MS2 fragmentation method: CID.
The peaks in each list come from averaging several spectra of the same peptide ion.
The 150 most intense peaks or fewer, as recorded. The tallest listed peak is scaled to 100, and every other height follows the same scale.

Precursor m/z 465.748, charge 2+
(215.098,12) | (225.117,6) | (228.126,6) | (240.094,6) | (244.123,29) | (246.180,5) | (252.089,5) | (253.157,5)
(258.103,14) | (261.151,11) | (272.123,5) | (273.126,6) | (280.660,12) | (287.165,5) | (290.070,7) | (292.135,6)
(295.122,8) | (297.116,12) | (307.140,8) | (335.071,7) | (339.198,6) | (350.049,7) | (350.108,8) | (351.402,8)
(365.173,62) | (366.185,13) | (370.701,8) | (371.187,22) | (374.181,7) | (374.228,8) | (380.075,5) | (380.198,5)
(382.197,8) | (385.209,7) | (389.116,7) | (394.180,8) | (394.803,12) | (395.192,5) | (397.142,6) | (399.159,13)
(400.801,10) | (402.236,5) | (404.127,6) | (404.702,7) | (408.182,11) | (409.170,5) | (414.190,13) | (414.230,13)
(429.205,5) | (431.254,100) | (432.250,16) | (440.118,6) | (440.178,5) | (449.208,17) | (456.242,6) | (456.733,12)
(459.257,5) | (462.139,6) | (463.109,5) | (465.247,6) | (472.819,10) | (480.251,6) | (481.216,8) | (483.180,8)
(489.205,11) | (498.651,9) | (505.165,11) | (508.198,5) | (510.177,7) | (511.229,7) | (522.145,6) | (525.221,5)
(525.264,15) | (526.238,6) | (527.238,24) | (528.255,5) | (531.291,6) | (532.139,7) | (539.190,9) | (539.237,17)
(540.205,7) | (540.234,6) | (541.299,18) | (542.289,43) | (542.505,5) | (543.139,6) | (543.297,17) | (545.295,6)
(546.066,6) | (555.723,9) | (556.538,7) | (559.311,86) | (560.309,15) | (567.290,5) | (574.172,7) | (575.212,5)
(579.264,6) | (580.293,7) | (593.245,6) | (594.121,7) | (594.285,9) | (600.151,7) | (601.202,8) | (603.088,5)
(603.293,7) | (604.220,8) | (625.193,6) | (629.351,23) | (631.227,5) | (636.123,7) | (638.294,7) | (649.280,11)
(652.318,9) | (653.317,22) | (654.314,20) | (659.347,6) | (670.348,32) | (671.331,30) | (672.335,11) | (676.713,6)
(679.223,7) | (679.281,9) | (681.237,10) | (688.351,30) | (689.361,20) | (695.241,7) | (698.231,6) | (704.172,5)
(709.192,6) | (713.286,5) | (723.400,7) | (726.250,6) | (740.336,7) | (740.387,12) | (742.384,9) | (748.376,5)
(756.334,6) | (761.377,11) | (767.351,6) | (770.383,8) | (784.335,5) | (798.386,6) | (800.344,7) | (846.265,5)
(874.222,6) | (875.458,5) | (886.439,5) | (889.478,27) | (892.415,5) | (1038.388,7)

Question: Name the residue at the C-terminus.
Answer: Lysine (K)

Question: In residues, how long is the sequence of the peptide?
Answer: Number of residues: 8.

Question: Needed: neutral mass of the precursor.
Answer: 929.481 Da, where the mass equals 2 times (m/z − 1.00728).

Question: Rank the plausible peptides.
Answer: EIEQGINK
Match confidence: 99%

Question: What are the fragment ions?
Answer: 261.151 is y2, 431.254 is y4, 559.311 is y5, 688.351 is y6, 244.123 is y2-NH3, 414.230 is y4-NH3, 542.289 is y5-NH3, 671.331 is y6-NH3, 225.117 is b2-H2O, 539.237 is b5-H2O, 652.318 is b6-H2O, 767.351 is b7-NH3, 456.733 is precursor-H2O^2, 371.187 is internal IEQ, 432.250 is y4+i, 540.234 is b5-H2O+i, 543.297 is y5-NH3+i, 560.309 is y5+i, 672.335 is y6-NH3+i, 689.361 is y6+i

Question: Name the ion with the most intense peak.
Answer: For m/z 431.254, the assignment is y4: the last 4 residues (GINK), charge 1+.

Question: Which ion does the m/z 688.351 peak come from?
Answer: What appears at m/z 688.351 is y6, namely the last 6 residues (EQGINK), charge 1+.

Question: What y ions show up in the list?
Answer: y2, y4, y5 and y6.